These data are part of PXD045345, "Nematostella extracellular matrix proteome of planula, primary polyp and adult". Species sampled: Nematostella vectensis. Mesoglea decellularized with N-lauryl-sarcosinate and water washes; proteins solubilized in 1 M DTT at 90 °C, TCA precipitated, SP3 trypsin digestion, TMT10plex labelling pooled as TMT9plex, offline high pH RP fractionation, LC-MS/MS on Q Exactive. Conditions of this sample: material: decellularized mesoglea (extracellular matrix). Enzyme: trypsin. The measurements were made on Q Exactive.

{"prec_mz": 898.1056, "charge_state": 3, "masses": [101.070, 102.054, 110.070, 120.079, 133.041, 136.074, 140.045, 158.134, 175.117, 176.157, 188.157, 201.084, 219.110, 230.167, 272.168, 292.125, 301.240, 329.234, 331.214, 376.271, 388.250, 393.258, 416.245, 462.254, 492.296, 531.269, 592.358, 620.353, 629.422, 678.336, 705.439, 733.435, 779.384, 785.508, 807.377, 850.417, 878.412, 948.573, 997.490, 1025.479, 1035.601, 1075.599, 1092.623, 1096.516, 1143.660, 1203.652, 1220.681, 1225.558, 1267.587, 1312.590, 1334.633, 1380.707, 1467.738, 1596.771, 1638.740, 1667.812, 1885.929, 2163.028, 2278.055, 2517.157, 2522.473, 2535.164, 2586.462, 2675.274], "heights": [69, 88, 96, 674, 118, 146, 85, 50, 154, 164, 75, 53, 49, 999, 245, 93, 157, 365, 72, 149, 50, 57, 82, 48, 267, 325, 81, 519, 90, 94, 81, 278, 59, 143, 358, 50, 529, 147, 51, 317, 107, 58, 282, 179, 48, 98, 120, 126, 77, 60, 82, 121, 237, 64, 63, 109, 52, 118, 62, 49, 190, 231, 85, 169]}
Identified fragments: 175.117: y1 | 272.168: y2 | 629.422: y3 | 785.508: y5 | 393.258: y5^2+ | 948.573: y6 | 1035.601: y7 | 1092.623: y8 | 1220.681: y9 | 1380.707: y10 | 1467.738: y11 | 1596.771: y12 | 1667.812: y13 | 1885.929: y15 | 416.245: b1 | 531.269: b2 | 678.336: b3 | 807.377: b4 | 878.412: b5 | 1025.479: b6 | 1096.516: b7 | 1225.558: b8 | 1312.590: b9 | 1075.599: y8-NH3 | 1203.652: y9-NH3 | 388.250: a1 | 779.384: a4 | 850.417: a5 | 997.490: a6 | 201.084: int EA | 219.110: int AF | 101.070: Imm-Q | 102.054: Imm-E | 120.079: Imm-F | 133.041: Imm-C(cam) | 136.074: Imm-Y | 230.167: tag ion
Leading candidate: [TMT6plex]-WDFEAFAESC[Carbamidomethyl]QGSYGVK[TMT6plex]PR [firm, 99%]
PTMs: a TMT 6/10/11-plex tag on the N-terminus, carbamidomethylation on C10 and a TMT 6/10/11-plex tag on K17
Molecular formula: C116[13C]8H180N28[15N]2O35S
Explained intensity: 64%
Protein: Lysosomal Pro-X carboxypeptidase (NEMVEDRAFT_v1g120931, A7SJW1)
Residues: 330-348
Protein's organism: Nematostella vectensis
Residues whose order the peaks leave open: G15-V16